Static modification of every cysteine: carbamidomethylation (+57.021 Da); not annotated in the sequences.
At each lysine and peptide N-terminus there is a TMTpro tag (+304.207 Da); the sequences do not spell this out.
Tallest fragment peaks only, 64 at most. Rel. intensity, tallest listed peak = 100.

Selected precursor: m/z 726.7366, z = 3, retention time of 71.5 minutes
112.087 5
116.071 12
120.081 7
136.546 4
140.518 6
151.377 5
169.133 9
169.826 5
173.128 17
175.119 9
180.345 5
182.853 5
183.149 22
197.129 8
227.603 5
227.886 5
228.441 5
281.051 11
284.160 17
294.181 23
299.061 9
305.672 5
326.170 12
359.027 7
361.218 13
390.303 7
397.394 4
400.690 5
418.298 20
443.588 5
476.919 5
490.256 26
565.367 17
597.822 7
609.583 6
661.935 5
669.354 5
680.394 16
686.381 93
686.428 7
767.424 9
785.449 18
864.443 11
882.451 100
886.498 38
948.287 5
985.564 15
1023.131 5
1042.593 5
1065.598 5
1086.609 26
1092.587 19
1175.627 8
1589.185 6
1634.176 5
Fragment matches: y1 +R 175.119; y3 +VS 361.218; y4 +E 490.256; y6 +PV 686.381; y7 +V 785.449; y8 +T 886.498; y9 +V 985.564; y10 +T 1086.609; b1 +L 418.298; b2 +F 565.367; b3 +D 680.394; b4 +S 767.424; b5 +D 882.451; b7 +PI 1092.587; y6-NH3 669.354; b5-H2O 864.443; b8-H2O 1175.627; a1 390.303; int(VP-CO) 169.133; int(VP) 197.129; int(DPI) 326.170; immonium R-NH3 112.087; immonium F 120.081
Interpretation: LFDSDPITVTVPVEVSR
Conf.: confident
Modified residues: only the fixed ones
Error: -1.1 ppm
Explained intensity: 67%
Bond coverage: 13 of 16
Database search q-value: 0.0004
Species: Homo sapiens
Precursor neutral mass: 2177.188 Da
Order taken from the database: P6-I7, P12-V13, V15-S16

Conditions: Taxon: Homo sapiens. Sample details: material: aortic valve leaflet; extract: guanidine HCl extract, glycopeptide enriched (HILIC-Z); multiplexed groups: control valve, noncalcified and calcified regions of diseased valve, pooled reference. Enzyme: trypsin. Acquired on Orbitrap Ascend with HCD.